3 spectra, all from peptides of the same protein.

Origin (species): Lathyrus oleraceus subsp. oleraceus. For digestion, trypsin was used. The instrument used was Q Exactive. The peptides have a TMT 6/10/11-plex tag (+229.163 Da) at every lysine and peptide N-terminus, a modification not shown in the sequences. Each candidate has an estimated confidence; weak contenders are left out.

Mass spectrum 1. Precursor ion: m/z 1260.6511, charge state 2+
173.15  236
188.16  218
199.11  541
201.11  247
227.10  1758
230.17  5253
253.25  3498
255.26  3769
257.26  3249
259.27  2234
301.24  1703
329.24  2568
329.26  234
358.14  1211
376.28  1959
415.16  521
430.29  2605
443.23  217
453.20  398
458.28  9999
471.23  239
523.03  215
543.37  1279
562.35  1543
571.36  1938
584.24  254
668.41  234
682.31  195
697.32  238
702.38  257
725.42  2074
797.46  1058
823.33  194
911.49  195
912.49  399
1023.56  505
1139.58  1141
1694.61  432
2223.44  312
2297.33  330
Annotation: y1 +K at 376.28 | y2 +W at 562.35 | y3 +Y at 725.42 | y5 +AD at 911.49 | y7 +PM at 1139.58 | b1 +V at 329.24 | b2 +E at 458.28 | b3 +I at 571.36 | b4 +P at 668.41 | b5 +E at 797.46 | b7 +PE at 1023.56 | a1 at 301.24 | a2 at 430.29 | a3 at 543.37 | internal PE-CO at 199.11 | internal PE at 227.10 | internal PEM at 358.14 | internal PMAD at 415.16 | internal PEPE at 453.20 | internal PEMI at 471.23 | internal PEPEM at 584.24 | internal PEPEMI at 697.32 | cleaved tag at 230.17
Sequence: VEIPEPEMINPMADYWK - almost certain

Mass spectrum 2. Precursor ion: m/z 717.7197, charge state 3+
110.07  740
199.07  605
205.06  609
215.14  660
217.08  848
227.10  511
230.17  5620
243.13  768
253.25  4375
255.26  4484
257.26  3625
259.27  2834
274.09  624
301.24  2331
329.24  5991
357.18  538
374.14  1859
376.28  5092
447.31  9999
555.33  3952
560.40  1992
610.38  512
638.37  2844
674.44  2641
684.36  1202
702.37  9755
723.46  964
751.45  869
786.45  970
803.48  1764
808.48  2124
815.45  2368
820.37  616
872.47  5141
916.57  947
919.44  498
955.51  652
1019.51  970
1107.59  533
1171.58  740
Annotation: y1 +K at 376.28 | y2 +A at 447.31 | y3 +L at 560.40 | y4 +N at 674.44 | y5 +E at 803.48 | y6 +L at 916.57 | b1 +V at 329.24 | b3 +PE at 555.33 | b4 +M[Oxidation] at 702.37 | b5 +I at 815.45 | b6 +G at 872.47 | b7 +M[Oxidation] at 1019.51 | y5-NH3 at 786.45 | b4-CH4SO at 638.37 | b4-H2O at 684.36 | b5-CH4SO at 751.45 | b6-CH4SO at 808.48 | b7-CH4SO at 955.51 | b9-CH4SO at 1171.58 | a1 at 301.24 | internal SE-H2O at 199.07 | internal GM[Oxidation] at 205.06 | internal EL-CO at 215.14 | internal SE at 217.08 | internal PE at 227.10 | internal EL at 243.13 | internal LEN at 357.18 | internal PEM[Oxidation] at 374.14 | cleaved tag at 230.17
Sequence: VPEM[Oxidation]IGM[Oxidation]SELENLAK - almost certain

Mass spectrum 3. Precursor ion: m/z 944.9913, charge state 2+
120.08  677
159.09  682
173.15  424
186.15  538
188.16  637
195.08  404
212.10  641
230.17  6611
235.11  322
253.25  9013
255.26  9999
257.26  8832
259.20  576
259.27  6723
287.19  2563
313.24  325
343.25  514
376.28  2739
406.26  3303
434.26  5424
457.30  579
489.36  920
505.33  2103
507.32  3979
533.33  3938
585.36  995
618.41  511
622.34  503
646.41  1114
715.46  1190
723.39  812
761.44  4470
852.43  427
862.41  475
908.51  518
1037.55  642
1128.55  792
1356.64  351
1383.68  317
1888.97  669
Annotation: y1 +K at 376.28 | y2 +M at 507.32 | y3 +D at 622.34 | y4 +T at 723.39 | y5 +E at 852.43 | y7 +FE at 1128.55 | y9 +ID at 1356.64 | b1 +G at 287.19 | b2 +F at 434.26 | b3 +V at 533.33 | b4 +I at 646.41 | b5 +D at 761.44 | b6 +F at 908.51 | b7 +E at 1037.55 | a1 at 259.20 | a2 at 406.26 | a3 at 505.33 | precursor at 1888.97 | imm. F at 120.08 | cleaved tag at 230.17
Sequence: GFVIDFEETDMK - almost certain

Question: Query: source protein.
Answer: Oil body-associated protein 2A (KIW84_015179, A0A9D5BQ22, Pisum sativum).

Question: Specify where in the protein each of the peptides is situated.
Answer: VPEMIGMSELENLAK (134-148), VEIPEPEMINPMADYWK (208-224), GFVIDFEETDMK (229-240).

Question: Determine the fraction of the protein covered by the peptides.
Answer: 44 of 246 residues covered (18%).